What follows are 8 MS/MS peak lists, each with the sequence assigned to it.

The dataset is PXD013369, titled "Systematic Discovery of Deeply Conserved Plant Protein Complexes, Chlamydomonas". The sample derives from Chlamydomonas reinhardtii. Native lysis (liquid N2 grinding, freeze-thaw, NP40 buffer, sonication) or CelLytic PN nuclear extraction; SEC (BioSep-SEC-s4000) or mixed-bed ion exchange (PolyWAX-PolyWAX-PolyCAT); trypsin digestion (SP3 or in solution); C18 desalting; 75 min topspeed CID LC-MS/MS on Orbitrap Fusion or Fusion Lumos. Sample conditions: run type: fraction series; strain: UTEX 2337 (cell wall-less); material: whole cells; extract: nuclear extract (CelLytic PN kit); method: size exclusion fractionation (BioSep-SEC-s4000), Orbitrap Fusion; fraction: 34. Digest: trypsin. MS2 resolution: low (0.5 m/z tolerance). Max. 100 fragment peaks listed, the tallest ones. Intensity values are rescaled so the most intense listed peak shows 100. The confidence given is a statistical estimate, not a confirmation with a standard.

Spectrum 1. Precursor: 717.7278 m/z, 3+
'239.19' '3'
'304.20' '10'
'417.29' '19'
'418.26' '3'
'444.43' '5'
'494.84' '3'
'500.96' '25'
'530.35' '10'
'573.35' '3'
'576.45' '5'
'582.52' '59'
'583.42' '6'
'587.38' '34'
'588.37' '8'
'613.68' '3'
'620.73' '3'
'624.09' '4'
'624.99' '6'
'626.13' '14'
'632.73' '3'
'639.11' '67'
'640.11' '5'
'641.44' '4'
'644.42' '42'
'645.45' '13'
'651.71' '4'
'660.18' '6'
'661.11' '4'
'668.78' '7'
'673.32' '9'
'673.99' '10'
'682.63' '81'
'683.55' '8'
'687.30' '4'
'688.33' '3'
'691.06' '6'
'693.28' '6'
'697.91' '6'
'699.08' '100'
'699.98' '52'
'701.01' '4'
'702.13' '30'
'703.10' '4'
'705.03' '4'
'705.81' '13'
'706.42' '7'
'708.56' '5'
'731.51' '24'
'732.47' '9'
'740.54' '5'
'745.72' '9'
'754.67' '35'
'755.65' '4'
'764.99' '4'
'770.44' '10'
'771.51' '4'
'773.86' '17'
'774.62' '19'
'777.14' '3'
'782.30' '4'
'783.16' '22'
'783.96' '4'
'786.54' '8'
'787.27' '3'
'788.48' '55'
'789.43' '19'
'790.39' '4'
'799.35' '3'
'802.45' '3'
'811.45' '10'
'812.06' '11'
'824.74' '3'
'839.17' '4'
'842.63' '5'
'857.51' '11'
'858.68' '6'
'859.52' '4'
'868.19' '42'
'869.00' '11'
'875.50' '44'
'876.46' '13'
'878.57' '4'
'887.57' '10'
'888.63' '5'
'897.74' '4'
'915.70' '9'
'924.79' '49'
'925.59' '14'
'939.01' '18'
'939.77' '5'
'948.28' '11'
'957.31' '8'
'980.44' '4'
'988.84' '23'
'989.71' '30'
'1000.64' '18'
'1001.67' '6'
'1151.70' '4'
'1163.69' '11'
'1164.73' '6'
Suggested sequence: THPDLPIILYISGSGGLLER
Confidence in the match: confident, 99%
Fragment annotation: y(2) at 304.20; y(3) at 417.29; y(4) at 530.35; y(5) at 587.38; y(6) at 644.42; y(7) at 731.51; y(8) at 788.48; y(9) at 875.50; y(10)(2+) at 494.84; y(11) at 1151.70; y(11)(2+) at 576.45; b(2) at 239.19; b(8) at 887.57; b(9) at 1000.64; b(9)(2+) at 500.96; b(10) at 1163.69; b(10)(2+) at 582.52; b(11)(2+) at 639.11; b(12)(2+) at 682.63; b(14)(2+) at 754.67; b(15)(2+) at 783.16; b(16)(2+) at 811.45; b(17)(2+) at 868.19; b(18)(2+) at 924.79; y(8)-18 at 770.44; y(9)-18 at 857.51; y(18)-18(2+) at 948.28; b(13)-18(2+) at 702.13; b(18)-18(2+) at 915.70; y(3) 13C at 418.26; y(5) 13C at 588.37; y(6) 13C at 645.45; y(7) 13C at 732.47; y(8) 13C at 789.43; y(9)-18 13C at 858.68; y(9) 13C at 876.46; b(8) 13C at 888.63; b(9) 13C at 1001.67; b(10) 13C at 1164.73

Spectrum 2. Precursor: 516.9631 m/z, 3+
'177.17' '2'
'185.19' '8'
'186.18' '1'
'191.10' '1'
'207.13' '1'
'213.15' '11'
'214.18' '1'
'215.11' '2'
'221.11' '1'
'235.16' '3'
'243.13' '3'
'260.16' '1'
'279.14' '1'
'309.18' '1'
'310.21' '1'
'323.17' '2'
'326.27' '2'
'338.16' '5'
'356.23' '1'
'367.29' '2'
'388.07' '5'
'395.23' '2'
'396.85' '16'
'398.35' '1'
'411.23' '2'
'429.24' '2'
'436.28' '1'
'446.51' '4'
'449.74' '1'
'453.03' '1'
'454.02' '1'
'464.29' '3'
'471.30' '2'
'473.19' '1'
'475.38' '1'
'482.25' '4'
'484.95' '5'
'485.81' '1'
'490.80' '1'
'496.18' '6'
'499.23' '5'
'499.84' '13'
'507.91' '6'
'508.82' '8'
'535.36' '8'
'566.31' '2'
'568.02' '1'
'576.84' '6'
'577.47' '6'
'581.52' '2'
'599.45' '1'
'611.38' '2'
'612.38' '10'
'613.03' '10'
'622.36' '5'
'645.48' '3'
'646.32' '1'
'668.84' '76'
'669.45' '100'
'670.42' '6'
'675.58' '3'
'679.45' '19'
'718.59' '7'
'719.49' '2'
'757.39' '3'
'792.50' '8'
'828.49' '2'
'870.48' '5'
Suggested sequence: IVLALAGVTDAVNHR
Confidence in the match: fairly confident, 90%
Fragment annotation: y(9)(2+) at 484.95; y(11)(2+) at 576.84; y(12)(2+) at 612.38; y(13)(2+) at 668.84; y(14)(2+) at 718.59; b(2) at 213.15; b(3) at 326.27; a(2) at 185.19

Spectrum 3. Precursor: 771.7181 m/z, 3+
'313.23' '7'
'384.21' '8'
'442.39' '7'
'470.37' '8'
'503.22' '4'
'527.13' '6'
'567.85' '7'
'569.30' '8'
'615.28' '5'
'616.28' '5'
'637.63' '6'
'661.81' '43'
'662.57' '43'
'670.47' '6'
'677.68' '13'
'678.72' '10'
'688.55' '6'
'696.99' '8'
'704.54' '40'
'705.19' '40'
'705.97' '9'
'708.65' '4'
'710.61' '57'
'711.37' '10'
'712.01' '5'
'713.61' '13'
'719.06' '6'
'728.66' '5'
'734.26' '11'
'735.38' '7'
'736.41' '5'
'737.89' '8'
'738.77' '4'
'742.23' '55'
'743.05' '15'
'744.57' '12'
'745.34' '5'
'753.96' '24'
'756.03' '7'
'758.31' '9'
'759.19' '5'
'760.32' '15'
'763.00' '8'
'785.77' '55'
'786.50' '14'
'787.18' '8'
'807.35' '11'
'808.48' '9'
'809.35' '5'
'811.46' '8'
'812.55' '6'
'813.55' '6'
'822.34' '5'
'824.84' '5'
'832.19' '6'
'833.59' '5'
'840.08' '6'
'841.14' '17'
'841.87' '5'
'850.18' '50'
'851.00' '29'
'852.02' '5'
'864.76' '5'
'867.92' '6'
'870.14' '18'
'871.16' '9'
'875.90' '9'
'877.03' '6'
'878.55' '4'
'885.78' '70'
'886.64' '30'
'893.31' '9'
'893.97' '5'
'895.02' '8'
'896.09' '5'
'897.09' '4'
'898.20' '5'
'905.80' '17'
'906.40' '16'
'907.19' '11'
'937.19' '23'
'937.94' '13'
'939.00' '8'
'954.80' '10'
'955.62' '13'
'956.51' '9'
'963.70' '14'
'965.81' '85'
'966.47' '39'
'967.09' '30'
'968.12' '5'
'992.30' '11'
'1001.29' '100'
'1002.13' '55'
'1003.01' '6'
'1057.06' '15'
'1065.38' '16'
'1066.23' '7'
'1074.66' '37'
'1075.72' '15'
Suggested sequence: LAQAC[Carbamidomethyl]AESGAPEIAEELLERR
Confidence in the match: fairly confident, 90%
Fragment annotation: y(12)(2+) at 713.61; y(13)(2+) at 742.23; y(14)(2+) at 785.77; y(15)(2+) at 850.18; y(16)(2+) at 885.78; y(17)(2+) at 965.81; y(18)(2+) at 1001.29; y(19)(2+) at 1065.38; y(19)(3+) at 710.61; y(20)(3+) at 734.26; b(4) at 384.21; b(6) at 615.28; b(19)(2+) or y(18)-18(2+) at 992.30

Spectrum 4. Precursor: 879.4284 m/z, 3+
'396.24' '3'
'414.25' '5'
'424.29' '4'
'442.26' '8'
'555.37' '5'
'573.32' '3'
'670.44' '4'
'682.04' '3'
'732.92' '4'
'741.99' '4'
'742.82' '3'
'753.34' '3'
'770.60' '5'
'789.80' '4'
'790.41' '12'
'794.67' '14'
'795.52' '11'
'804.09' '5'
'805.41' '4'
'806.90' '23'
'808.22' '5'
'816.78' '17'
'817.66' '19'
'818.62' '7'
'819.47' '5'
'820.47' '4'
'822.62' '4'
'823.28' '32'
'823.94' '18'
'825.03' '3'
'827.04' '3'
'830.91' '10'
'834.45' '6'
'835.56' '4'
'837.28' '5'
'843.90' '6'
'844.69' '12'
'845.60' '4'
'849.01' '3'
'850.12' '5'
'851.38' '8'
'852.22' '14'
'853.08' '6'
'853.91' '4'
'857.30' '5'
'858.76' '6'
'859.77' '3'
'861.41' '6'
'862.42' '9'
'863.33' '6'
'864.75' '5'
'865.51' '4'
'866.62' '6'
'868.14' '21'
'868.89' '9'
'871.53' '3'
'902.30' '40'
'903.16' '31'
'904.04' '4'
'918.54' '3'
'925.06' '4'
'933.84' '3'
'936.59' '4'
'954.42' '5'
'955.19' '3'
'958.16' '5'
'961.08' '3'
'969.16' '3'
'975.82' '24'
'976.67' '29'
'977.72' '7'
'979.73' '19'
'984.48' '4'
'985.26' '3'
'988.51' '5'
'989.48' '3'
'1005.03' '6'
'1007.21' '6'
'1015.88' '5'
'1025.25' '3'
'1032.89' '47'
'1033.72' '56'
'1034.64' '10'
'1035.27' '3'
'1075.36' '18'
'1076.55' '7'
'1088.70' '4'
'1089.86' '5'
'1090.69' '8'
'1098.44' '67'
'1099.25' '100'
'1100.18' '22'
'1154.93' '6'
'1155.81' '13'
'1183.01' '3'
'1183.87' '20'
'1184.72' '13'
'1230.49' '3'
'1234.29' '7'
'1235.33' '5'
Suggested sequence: GLTGIMNFTNPGAVSHNEILEMYK
Confidence in the match: confident, 99%
Fragment annotation: y(14)(2+) at 794.67; y(15)(2+) at 851.38; y(16)(2+) at 902.30; y(17)(2+) at 975.82; y(18)(2+) at 1032.89; b(5) at 442.26; b(6) at 573.32; b(8) at 834.45; b(20)(2+) at 1033.72; b(16)-18(2+) at 790.41; y(19)(2+) or b(21)(2+) at 1098.44

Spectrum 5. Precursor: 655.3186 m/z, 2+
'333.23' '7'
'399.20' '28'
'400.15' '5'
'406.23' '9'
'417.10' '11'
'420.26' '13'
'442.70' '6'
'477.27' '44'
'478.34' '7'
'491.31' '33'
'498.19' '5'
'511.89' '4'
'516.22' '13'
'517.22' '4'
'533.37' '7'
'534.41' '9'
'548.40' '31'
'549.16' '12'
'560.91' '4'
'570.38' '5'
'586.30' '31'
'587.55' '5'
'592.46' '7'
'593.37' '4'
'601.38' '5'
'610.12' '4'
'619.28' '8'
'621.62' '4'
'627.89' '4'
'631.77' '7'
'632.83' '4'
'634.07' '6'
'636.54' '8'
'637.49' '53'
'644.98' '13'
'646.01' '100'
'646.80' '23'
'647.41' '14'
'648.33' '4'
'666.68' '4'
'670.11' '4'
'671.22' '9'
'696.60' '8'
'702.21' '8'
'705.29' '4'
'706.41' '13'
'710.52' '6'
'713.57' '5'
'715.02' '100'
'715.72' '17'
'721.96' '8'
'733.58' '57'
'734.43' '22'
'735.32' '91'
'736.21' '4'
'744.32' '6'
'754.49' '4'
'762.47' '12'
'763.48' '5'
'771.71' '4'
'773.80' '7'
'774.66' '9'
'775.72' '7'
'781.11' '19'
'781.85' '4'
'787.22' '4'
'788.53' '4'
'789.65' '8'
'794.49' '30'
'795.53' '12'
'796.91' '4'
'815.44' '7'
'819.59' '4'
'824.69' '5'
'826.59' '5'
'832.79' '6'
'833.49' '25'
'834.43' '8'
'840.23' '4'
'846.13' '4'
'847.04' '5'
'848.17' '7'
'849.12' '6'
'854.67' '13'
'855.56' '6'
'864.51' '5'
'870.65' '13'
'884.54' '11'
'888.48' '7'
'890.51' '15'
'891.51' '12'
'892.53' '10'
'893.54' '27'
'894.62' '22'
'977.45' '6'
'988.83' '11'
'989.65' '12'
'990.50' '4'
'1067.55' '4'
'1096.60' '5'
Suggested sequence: DDSVVFVAGSTGR
Confidence in the match: confident, 99%
Fragment annotation: y(3) at 333.23; y(4) at 420.26; y(5) at 477.27; y(6) at 548.40; y(7) at 647.41; y(8) at 794.49; y(9) at 893.54; b(4) at 417.10; b(5) at 516.22; b(7) at 762.47; b(8) at 833.49; b(9) at 890.51; b(10) at 977.45; b(4)-18 at 399.20; b(5)-18 at 498.19; b(7)-18 at 744.32; b(8)-18 at 815.44; prec-18(2+) at 646.01; b(4)-18 13C at 400.15; y(5) 13C at 478.34; b(5) 13C at 517.22; y(7) 13C at 648.33; b(7) 13C at 763.48; y(8) 13C at 795.53; b(8) 13C at 834.43

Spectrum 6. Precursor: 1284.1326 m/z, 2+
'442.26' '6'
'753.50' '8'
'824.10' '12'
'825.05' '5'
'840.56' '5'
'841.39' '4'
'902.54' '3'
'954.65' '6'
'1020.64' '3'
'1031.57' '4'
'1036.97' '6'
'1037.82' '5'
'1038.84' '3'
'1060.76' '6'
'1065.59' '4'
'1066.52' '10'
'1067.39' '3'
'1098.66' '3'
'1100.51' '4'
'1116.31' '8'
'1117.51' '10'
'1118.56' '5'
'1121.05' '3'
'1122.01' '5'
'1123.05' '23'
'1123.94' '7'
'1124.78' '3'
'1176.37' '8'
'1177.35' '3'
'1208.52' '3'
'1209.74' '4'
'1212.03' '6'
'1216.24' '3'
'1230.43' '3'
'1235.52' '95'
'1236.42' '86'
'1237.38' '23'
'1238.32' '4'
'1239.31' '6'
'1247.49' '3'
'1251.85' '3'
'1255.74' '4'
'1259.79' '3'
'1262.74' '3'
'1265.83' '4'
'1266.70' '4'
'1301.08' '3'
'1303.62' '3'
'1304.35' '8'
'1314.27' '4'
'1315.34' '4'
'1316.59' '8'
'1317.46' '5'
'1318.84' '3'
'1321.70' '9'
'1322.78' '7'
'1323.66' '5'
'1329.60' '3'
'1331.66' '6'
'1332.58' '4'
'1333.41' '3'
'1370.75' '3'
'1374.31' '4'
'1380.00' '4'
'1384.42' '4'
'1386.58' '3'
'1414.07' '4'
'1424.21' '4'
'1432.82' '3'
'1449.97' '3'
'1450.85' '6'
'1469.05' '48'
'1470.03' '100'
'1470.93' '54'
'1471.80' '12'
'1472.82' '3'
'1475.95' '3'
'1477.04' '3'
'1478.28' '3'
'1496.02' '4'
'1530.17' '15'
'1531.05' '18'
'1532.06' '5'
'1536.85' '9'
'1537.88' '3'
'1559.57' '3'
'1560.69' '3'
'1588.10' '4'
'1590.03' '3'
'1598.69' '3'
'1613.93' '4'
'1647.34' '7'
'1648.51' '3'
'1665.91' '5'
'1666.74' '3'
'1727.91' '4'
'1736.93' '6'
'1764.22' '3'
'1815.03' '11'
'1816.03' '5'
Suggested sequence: AAILYDAIAESQGFYNSPVDPAVR
Confidence in the match: fairly confident, 90%
Fragment annotation: y(4) at 442.26; y(7) at 753.50; y(8) at 840.56; y(9) at 954.65; y(10) at 1117.51; y(12) at 1321.70; y(14) at 1536.85; y(15) at 1665.91; y(16) at 1736.93; b(9) at 902.54; b(10) at 1031.57; b(14) at 1450.85; b(15) at 1613.93; b(16) at 1727.91; b(17) at 1815.03; y(12) 13C at 1322.78; y(14) 13C at 1537.88; y(15) 13C at 1666.74; b(17) 13C at 1816.03

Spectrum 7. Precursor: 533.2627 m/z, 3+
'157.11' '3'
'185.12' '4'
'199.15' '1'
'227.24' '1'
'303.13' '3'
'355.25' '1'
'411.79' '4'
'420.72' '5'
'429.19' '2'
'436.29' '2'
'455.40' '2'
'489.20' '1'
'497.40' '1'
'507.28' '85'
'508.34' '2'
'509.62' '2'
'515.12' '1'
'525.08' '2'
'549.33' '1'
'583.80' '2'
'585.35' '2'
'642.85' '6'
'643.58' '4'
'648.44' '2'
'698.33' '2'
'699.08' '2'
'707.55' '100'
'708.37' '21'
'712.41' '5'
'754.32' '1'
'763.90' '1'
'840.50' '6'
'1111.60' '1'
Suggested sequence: AIEDLFFSKEDQR
Confidence in the match: confident, 99%
Fragment annotation: y(2) at 303.13; y(9)(2+) at 585.35; y(10)(2+) at 642.85; y(11)(2+) at 707.55; b(2) at 185.12; b(11)(2+) at 648.44; b(12)(2+) at 712.41; y(11)-18(2+) at 698.33

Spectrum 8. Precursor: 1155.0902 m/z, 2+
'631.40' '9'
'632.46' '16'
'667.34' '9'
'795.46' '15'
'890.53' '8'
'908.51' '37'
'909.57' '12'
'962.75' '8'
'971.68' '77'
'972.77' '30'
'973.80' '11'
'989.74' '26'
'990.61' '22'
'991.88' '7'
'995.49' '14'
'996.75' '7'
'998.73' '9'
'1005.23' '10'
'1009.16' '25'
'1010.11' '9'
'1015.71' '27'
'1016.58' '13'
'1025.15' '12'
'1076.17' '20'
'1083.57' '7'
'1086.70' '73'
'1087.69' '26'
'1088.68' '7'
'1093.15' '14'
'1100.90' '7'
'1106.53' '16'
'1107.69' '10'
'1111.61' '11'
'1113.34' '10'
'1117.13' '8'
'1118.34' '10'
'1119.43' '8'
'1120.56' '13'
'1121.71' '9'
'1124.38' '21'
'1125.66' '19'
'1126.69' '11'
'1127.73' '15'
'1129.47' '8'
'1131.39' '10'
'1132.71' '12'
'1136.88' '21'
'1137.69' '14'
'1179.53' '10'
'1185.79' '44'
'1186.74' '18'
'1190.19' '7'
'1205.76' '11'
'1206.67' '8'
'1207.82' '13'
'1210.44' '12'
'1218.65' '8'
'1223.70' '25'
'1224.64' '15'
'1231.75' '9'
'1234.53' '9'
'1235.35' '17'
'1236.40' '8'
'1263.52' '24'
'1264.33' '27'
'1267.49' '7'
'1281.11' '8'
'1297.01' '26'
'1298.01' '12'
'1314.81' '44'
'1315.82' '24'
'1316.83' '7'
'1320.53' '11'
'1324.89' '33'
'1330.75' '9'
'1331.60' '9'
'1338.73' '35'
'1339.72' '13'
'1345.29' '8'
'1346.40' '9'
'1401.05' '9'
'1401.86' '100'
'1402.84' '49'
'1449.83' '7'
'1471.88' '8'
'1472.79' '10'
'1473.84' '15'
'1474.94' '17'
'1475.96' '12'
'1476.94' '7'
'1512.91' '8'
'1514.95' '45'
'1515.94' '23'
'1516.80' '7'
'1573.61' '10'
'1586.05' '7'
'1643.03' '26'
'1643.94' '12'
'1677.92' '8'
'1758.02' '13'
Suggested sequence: LFQYDGALSEVDPEISALITK
Confidence in the match: confident, 99%
Fragment annotation: y(6) at 632.46; y(9) at 971.68; y(10) at 1086.70; y(11) at 1185.79; y(12) at 1314.81; y(13) at 1401.86; y(14) at 1514.95; y(15) at 1586.05; y(16) at 1643.03; y(17) at 1758.02; y(19)(2+) at 1025.15; b(5) at 667.34; b(7) at 795.46; b(8) at 908.51; b(9) at 995.49; b(11) at 1223.70; b(12) at 1338.73; b(15) at 1677.92; b(8)-18 at 890.53; b(10)-18 at 1106.53; b(11)-18 at 1205.76; b(8) 13C at 909.57; y(9) 13C at 972.77; y(10) 13C at 1087.69; b(10)-18 13C at 1107.69; y(11) 13C at 1186.74; b(11) 13C at 1224.64; y(12) 13C at 1315.82; b(12) 13C at 1339.72; y(13) 13C at 1402.84; y(14) 13C at 1515.94; y(16) 13C at 1643.94